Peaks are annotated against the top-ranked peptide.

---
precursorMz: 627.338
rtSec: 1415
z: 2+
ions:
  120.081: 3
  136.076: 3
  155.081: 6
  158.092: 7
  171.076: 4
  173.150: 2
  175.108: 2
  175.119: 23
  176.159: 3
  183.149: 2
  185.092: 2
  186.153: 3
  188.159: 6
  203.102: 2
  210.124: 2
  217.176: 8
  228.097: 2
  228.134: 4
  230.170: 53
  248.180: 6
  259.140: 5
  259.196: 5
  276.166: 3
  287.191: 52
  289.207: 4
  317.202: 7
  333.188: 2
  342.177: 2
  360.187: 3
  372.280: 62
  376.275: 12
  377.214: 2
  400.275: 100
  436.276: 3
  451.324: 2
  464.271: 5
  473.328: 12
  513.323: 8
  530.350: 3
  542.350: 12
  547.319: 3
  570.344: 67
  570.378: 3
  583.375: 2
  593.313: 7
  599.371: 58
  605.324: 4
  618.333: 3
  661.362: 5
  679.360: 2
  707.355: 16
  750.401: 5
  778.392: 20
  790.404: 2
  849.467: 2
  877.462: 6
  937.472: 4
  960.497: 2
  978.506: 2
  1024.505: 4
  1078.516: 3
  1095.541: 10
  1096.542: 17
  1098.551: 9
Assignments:
ion	m/z
Imm-F	120.081
y1-NH3	158.092
y1	175.119
whole tag	230.170
y2-NH3	259.140
y2	276.166
a1	289.207
b1	317.202
y3-NH3	360.187
y3	377.214
a2	436.276
b2	464.271
y5	547.319
b3	593.313
precursor-H2O(2+)	618.333
y6	661.362
a4	679.360
b4	707.355
a5	750.401
b5	778.392
y7	790.404
a6	849.467
b6	877.462
y8	937.472
b7-H2O	960.497
b7	978.506
Peptide candidates:
1) (tmt)-SFENAVTTR: 0.99
Molecular formula: C51[13C]4H89N14[15N]O18
Matched intensity: 28%
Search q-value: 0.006
Protein match: Hemocyanin type 1 (A0A7R6RYX0)
Residues: 1397-1405
Specificity: one end was not made by the enzyme
Order not fixed by the main ion series: none

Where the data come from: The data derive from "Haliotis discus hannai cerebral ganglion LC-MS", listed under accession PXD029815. Sample organism: Haliotis discus hannai. Conditions of this sample: run type: fraction series; material: cerebral ganglion; time of day: 00:00 (group D) and 12:00 (group L) mixed in TMT set. Proteolysis: trypsin. Peptides were fragmented with HCD and the spectra were recorded on LTQ FT.